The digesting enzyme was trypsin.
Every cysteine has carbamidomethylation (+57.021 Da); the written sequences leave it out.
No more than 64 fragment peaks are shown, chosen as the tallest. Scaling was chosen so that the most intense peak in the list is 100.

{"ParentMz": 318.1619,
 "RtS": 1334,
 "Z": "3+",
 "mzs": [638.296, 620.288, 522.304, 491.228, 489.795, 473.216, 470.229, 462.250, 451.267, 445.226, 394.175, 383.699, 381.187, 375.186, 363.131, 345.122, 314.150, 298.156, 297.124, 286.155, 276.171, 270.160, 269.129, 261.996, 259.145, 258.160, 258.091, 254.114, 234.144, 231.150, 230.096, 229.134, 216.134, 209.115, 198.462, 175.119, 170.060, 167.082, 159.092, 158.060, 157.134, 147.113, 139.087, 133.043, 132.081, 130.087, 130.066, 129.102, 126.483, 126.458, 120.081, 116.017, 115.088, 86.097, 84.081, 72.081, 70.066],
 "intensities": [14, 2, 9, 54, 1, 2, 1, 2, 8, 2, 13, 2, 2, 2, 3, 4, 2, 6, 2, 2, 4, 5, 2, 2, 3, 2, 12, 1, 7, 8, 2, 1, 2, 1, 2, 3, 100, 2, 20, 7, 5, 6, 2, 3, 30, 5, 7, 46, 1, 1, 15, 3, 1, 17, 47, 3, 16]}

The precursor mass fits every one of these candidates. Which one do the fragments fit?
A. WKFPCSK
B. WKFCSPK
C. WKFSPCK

A fits best.

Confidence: secure
Peaks accounted for: y1 at 147.113 | y2 at 234.144 | y3 at 394.175 | y4 at 491.228 | y5 at 638.296 | y6++ at 383.699 | b3 at 462.250 | y1-H2O at 129.102 | y1-NH3 at 130.087 | y2-H2O at 216.134 | y4-H2O at 473.216 | y5-H2O at 620.288 | y6-NH3++ at 375.186 | b2-NH3 at 298.156 | b3-NH3 at 445.226 | internal PCS at 345.122 | imm P at 70.066 | imm K-NH3 at 84.081 | imm F at 120.081 | imm C(cam) at 133.043 | imm W at 159.092